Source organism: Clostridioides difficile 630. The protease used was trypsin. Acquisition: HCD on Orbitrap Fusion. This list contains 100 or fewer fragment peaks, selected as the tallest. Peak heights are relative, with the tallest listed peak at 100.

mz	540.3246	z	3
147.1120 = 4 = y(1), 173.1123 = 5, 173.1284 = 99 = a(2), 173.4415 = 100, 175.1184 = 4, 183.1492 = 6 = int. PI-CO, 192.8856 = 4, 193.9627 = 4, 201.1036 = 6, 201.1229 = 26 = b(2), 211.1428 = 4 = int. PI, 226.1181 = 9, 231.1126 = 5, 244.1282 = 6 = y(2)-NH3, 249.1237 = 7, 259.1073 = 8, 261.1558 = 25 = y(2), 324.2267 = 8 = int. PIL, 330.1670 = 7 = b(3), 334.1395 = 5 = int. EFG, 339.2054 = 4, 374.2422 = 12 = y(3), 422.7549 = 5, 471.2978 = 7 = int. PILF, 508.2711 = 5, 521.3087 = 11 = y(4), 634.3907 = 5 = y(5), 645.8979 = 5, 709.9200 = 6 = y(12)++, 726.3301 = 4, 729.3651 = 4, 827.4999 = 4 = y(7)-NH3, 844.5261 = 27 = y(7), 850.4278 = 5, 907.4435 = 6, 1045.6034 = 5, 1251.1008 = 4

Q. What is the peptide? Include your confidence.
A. SLEFGLKPILFINK [99%]